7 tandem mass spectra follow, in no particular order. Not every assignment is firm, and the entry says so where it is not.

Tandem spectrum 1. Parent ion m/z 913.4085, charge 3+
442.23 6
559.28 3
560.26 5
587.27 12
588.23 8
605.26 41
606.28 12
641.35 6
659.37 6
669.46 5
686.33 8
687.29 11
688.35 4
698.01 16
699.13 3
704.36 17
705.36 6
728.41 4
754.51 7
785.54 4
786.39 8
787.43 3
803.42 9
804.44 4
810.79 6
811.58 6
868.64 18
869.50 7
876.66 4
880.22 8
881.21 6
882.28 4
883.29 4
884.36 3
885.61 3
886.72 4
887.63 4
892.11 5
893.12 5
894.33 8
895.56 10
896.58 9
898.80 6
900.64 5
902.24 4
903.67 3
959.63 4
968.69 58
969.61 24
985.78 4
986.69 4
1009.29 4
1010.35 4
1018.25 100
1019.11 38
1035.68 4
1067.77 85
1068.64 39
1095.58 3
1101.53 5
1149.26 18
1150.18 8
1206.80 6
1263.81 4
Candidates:
1) [+26.0157]-EGDNYVVLSDILGDEDHLGDM[+15.9949]DFK	35%
2) something else	65%
Interpreted peaks:
m/z 442.23: b4
m/z 587.27: b5-H2O
m/z 605.26: b5
m/z 606.28: b5 13C
m/z 686.33: b6-H2O
m/z 687.29: b6-NH3
m/z 688.35: b6-NH3 13C
m/z 698.01: y12++
m/z 704.36: b6
m/z 705.36: b6 13C
m/z 728.41: y6
m/z 754.51: y13++
m/z 786.39: b7-NH3
m/z 787.43: b7-NH3 13C
m/z 803.42: b7
m/z 804.44: b7 13C
m/z 868.64: y15++
m/z 968.69: y17++
m/z 1018.25: y18++
m/z 1067.77: y19++
m/z 1101.53: b10-NH3
m/z 1149.26: y20++
m/z 1263.81: y22++

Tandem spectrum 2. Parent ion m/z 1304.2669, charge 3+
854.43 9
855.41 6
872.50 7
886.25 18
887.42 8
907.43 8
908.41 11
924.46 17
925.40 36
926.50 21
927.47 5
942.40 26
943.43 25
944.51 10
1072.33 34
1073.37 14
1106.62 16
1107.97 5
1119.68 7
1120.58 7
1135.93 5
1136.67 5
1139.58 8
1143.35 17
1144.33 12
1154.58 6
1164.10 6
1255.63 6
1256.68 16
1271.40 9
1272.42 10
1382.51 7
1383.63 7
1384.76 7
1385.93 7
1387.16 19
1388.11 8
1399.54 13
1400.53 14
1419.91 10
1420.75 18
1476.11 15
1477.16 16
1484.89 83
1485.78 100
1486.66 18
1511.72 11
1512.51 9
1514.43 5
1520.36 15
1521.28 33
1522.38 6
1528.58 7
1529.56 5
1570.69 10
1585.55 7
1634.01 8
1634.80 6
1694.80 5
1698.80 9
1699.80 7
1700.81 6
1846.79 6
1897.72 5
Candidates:
1) GTFPQLN[+0.9840]LAPVNFDALFM[+15.9949]NYLQQQAGEGTEEHQDA	35%
2) GTFPQ[+0.9840]LNLAPVNFDALFM[+15.9949]NYLQQQAGEGTEEHQDA	30%
3) GTFPQLNLAPVNFDALFM[+15.9949]NYLQQQ[+0.9840]AGEGTEEHQDA	10%
4) GTFPQLNLAPVNFDALFM[+15.9949]NYLQQ[+0.9840]QAGEGTEEHQDA	5%
5) something else	20%
The fragments leave the site open.
Interpreted peaks (top candidate):
m/z 854.43: b8-H2O
m/z 872.50: b8
m/z 886.25: y8
m/z 887.42: y8 13C
m/z 924.46: b17++
m/z 925.40: b9-H2O
m/z 926.50: b9-H2O 13C
m/z 1072.33: y10
m/z 1073.37: y10 13C
m/z 1106.62: y19++
m/z 1135.93: b20++
m/z 1139.58: b11
m/z 1143.35: y11
m/z 1144.33: y11 13C
m/z 1256.68: b22++
m/z 1271.40: y12
m/z 1382.51: y13-NH3
m/z 1383.63: b13-NH3
m/z 1384.76: b24++
m/z 1399.54: y13
m/z 1400.53: b13
m/z 1476.11: y26-NH3++ or y26-H2O++
m/z 1484.89: y26++
m/z 1520.36: y27++
m/z 1634.01: y29++
m/z 1699.80: b16
m/z 1700.81: b16 13C
m/z 1846.79: b17

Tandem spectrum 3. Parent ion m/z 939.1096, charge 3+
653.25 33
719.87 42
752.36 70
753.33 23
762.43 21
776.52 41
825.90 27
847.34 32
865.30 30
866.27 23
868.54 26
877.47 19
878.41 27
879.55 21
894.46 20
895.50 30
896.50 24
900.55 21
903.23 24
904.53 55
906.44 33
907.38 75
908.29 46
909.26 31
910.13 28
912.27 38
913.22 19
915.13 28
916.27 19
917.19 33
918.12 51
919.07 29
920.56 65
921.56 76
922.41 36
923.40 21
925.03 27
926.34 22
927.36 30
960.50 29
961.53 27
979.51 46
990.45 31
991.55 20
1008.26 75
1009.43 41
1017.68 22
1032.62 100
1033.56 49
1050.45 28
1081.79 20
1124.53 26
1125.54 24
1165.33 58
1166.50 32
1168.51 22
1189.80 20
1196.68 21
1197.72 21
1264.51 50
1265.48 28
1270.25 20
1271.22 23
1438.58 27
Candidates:
1) YPLADYALTPDM[+15.9949]AIVDANLVM[+31.9898]DMPK	20%
2) YPLADYALTPDM[+15.9949]AIVDANLVMDM[+31.9898]PK	15%
3) YPLADYALTP[+15.9949]DMAIVDANLVM[+31.9898]DMPK	5%
4) something else	60%
The fragments leave the site open.
Interpreted peaks (top candidate):
m/z 653.25: y5
m/z 719.87: b13++
m/z 752.36: y6
m/z 753.33: y6 13C
m/z 776.52: b14++
m/z 825.90: b15++
m/z 865.30: y7
m/z 904.53: y16++
m/z 907.38: b8
m/z 908.29: b8 13C
m/z 979.51: y8
m/z 990.45: b9-H2O
m/z 991.55: b9-H2O 13C
m/z 1008.26: b9
m/z 1009.43: b9 13C
m/z 1032.62: b19++
m/z 1050.45: y9
m/z 1165.33: y10
m/z 1166.50: y10 13C
m/z 1264.51: y11
m/z 1265.48: y11 13C
m/z 1438.58: b13

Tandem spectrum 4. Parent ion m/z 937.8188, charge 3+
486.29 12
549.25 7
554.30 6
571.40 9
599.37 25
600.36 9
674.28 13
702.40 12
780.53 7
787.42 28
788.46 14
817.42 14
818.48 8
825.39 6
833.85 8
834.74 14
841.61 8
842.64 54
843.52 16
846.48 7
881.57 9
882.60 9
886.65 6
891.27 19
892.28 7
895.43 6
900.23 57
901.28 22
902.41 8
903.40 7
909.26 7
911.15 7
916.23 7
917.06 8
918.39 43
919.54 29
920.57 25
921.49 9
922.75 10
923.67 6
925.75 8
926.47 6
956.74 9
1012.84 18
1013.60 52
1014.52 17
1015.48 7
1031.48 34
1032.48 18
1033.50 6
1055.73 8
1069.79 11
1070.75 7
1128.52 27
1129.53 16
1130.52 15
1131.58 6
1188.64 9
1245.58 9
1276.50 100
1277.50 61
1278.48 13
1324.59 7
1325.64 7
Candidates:
1) MKDDAIIILDPVNQDVITDGLNN[+0.9840]GVK	75%
2) MKDDAIIILDPVNQDVITDGLN[+0.9840]NGVK	15%
The fragments leave the site open.
Interpreted peaks (top candidate):
m/z 674.28: b6
m/z 702.40: y7
m/z 787.42: b7
m/z 788.46: b7 13C
m/z 817.42: y8
m/z 818.48: y8 13C
m/z 841.61: b15++
m/z 842.64: y16++
m/z 900.23: y17++
m/z 918.39: y9
m/z 919.54: y9 13C
m/z 956.74: y18++
m/z 1012.84: y19++
m/z 1031.48: y10
m/z 1032.48: y10 13C
m/z 1055.73: b19++
m/z 1069.79: y20++
m/z 1128.52: b10
m/z 1129.53: b10 13C
m/z 1130.52: y11
m/z 1188.64: b22-H2O++
m/z 1245.58: y12
m/z 1276.50: y24++

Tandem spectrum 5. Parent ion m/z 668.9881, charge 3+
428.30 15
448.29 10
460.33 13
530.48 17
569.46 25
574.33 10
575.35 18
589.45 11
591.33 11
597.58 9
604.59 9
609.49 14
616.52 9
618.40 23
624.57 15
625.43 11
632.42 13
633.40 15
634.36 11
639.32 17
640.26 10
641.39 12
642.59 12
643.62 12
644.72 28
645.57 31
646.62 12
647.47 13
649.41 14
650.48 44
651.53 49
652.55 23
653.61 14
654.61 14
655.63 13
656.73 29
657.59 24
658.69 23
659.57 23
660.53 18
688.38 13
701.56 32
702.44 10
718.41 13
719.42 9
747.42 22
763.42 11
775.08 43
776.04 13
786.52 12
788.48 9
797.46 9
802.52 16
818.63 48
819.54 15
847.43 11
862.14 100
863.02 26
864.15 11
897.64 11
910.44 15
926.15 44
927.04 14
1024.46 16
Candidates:
1) [+26.0157]-AGGASSFLADRVEEEGEVR	65%
2) something else	35%
Interpreted peaks:
m/z 460.33: y4
m/z 530.48: b11++
m/z 589.45: y5
m/z 609.49: y10++
m/z 644.72: y11++ or b13++
m/z 701.56: y12++
m/z 718.41: y6
m/z 775.08: y13++
m/z 788.48: b9
m/z 818.63: y14++
m/z 847.43: y7
m/z 862.14: y15++
m/z 897.64: y16++
m/z 926.15: y17++

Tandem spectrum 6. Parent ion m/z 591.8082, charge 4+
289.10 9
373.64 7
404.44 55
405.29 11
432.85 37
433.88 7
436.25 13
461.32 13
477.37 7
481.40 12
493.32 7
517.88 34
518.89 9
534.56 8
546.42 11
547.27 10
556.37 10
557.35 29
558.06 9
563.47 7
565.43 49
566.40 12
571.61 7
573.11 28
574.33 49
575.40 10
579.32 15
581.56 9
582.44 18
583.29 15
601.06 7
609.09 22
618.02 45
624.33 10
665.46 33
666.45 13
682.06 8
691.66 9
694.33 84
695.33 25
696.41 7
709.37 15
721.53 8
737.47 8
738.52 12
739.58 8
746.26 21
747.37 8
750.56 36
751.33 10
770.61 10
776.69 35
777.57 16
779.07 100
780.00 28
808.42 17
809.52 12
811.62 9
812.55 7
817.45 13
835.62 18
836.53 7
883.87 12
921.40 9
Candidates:
1) HLADTGVLGGIISGAIAAYM[+15.9949]FNR picked at isotope +1	99%
Matched intensity: 54%
Interpreted peaks:
m/z 289.10: y2
m/z 373.64: y5++
m/z 404.44: b8++
m/z 432.85: b9++
m/z 436.25: y3
m/z 461.32: b10++
m/z 517.88: b11++
m/z 574.33: b12++
m/z 609.09: y11++ or b13-H2O++
m/z 618.02: b13++
m/z 665.46: y12++
m/z 682.06: b15++
m/z 694.33: b7
m/z 695.33: b7 13C
m/z 738.52: b16++
m/z 746.26: y5
m/z 747.37: y5 13C
m/z 750.56: y14++
m/z 779.07: y15++
m/z 817.45: y6
m/z 835.62: y16++
m/z 921.40: b10

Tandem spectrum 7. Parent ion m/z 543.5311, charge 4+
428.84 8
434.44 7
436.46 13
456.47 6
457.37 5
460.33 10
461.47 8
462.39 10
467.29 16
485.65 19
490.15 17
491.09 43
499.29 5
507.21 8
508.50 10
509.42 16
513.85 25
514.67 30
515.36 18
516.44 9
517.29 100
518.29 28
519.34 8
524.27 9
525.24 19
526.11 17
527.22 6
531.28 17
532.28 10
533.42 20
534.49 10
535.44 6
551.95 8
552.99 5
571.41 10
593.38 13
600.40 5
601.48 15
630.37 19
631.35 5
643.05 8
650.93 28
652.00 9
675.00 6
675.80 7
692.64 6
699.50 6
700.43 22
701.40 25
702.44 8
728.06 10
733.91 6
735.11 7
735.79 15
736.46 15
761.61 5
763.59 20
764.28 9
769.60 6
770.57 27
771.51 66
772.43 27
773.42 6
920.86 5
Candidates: not identified

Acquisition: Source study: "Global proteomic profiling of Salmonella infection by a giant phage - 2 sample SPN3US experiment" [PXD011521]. The study profiles the proteome of Salmonella enterica serovar Typhimurium cells infected with the giant phage SPN3US. It compares them with an uninfected culture at 20 minutes post infection. Each sample's gel lane was cut into six slices that were analysed separately. Enzymatic digestion was performed using trypsin. Run on LTQ Orbitrap Velos. Low-resolution MS/MS; allow 0.5 m/z on fragment masses.